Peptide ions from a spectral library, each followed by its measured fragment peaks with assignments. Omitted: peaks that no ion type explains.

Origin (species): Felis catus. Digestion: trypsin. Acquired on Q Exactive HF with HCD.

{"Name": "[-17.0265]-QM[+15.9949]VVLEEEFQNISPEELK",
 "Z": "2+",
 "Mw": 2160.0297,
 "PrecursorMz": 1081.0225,
 "mz": [157.097, 167.082, 185.092, 195.076, 199.108, 201.125, 215.139, 227.103, 228.136, 243.134, 259.072, 260.198, 276.134, 330.147, 356.146, 358.143, 371.228, 389.238, 429.218, 443.177, 457.212, 469.231, 570.299, 615.337, 699.338, 702.369, 893.445, 929.493, 1204.611, 1591.747],
 "intensity": [5, 6, 4, 4, 5, 4, 6, 18, 4, 12, 37, 13, 5, 23, 20, 100, 12, 5, 43, 6, 80, 6, 23, 53, 7, 58, 11, 5, 7, 5],
 "assignment": ["internal-SP-CO", "internal-SP-H2O", "internal-SP", "b2-CH4SO", "internal-PE-CO", "internal-IS", "internal-LE-CO", "internal-PE", "internal-NI", "internal-LE", "b2", "y2", "internal-FQ", "a3", "internal-PEE", "b3", "y3-H2O", "y3", "a4", "internal-SPEE", "b4", "internal-PEEL", "b5", "y5", "b6", "y6", "y15-H2O 2+", "y8", "y10", "y13"]}
ID confidence: very strong

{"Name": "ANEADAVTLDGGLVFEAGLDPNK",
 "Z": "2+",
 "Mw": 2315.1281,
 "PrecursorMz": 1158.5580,
 "mz": [186.088, 258.109, 261.158, 286.140, 298.103, 315.130, 341.186, 343.163, 358.209, 369.139, 473.236, 483.182, 501.198, 572.229, 643.342, 714.373, 990.492, 1316.688, 1431.711, 1645.823],
 "intensity": [18, 7, 10, 9, 33, 43, 12, 11, 100, 15, 13, 10, 12, 9, 17, 33, 30, 17, 9, 35],
 "assignment": ["b2", "internal-ADA", "y2", "internal-DAV", "b3-NH3", "b3", "y3-NH3", "internal-LDGG", "y3", "b4-NH3", "y4", "b5-H2O", "b5", "b6", "y6", "y7", "y9", "y13", "y14", "y16"]}
ID confidence: very strong

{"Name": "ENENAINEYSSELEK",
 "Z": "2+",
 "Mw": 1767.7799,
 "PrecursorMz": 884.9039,
 "mz": [129.103, 130.087, 136.076, 147.113, 186.088, 199.072, 216.098, 217.082, 226.082, 227.065, 244.093, 258.145, 276.157, 315.131, 355.123, 373.134, 389.241, 429.171, 469.168, 470.152, 518.284, 540.205, 541.193, 558.215, 605.316, 692.352, 855.409, 966.443, 984.453, 1081.473, 1098.497, 1211.579, 1282.613, 1396.659],
 "intensity": [46, 17, 27, 31, 18, 26, 16, 12, 96, 18, 94, 33, 20, 20, 31, 22, 40, 15, 36, 21, 19, 89, 29, 27, 38, 53, 49, 13, 34, 13, 100, 50, 20, 18],
 "assignment": ["y1-H2O", "y1-NH3", "immonium Y", "y1", "internal-NA", "internal-SE-H2O", "a2", "internal-SE", "b2-H2O", "b2-NH3", "b2", "y2-H2O", "y2", "internal-ENA", "b3-H2O", "b3", "y3", "internal-NENA", "b4-H2O", "b4-NH3", "y4", "b5-H2O", "b5-NH3", "b5", "y5", "y6", "y7", "y8-H2O", "y8", "y9-NH3", "y9", "y10", "y11", "y12"]}
ID confidence: very strong

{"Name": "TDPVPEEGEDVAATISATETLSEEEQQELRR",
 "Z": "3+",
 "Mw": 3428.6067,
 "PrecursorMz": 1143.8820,
 "mz": [169.134, 175.119, 189.086, 197.128, 199.108, 201.123, 217.082, 227.103, 259.094, 286.139, 296.123, 302.097, 312.155, 314.135, 316.114, 356.146, 385.208, 413.207, 444.304, 542.206, 657.235, 759.374, 953.454, 958.506, 1010.006, 1060.523, 1087.538, 1096.058, 1131.562, 1181.109, 1238.614, 1286.585, 1303.129, 1322.639, 1331.652, 1387.158, 1387.642, 1396.157, 1452.173, 1460.696, 1500.195, 1509.201, 1888.874],
 "intensity": [86, 32, 4, 33, 37, 4, 22, 45, 4, 5, 5, 4, 10, 60, 4, 26, 6, 6, 5, 17, 27, 5, 13, 4, 10, 25, 11, 22, 51, 51, 22, 4, 5, 4, 34, 13, 12, 16, 4, 4, 15, 100, 10],
 "assignment": ["internal-PV-CO", "y1", "a2", "internal-PV", "internal-PE-CO", "internal-IS", "b2", "internal-PE", "internal-EE", "a3", "b3-H2O", "internal-GED", "internal-DPV", "b3", "internal-EEG", "internal-PEE", "a4", "b4", "y3", "internal-PEEGE", "internal-PEEGED", "y12 2+", "y16 2+", "y7", "y17 2+", "y18 2+", "y8", "y19 2+", "y20 2+", "y21 2+", "y22 2+", "y10-NH3", "y23 2+", "y24-H2O 2+", "y24 2+", "y25-H2O 2+", "y25-NH3 2+", "y25 2+", "y26-NH3 2+", "y26 2+", "y27-H2O 2+", "y27 2+", "y16-NH3"]}
ID confidence: very strong

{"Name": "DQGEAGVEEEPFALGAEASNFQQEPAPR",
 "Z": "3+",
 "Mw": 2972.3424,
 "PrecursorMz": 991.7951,
 "mz": [175.119, 242.151, 244.093, 255.145, 258.109, 272.125, 272.172, 286.140, 301.116, 316.167, 430.151, 440.266, 501.189, 569.308, 614.291, 657.278, 697.367, 825.422, 972.491, 1044.412, 1086.531, 1173.569, 1244.602, 1373.651, 1444.676, 1501.699],
 "intensity": [19, 9, 33, 29, 22, 11, 35, 20, 17, 24, 9, 100, 10, 19, 10, 13, 21, 25, 23, 19, 21, 45, 31, 21, 9, 35],
 "assignment": ["y1", "internal-ALG", "b2", "y2-NH3", "internal-GEA", "internal-AEA", "y2", "internal-GVE", "b3", "internal-PFA", "b4", "y4", "b5", "y5", "y11-NH3 2+", "b7", "y6", "y7", "y8", "b10", "y9", "y10", "y11", "y12", "y13", "y14"]}
ID confidence: very strong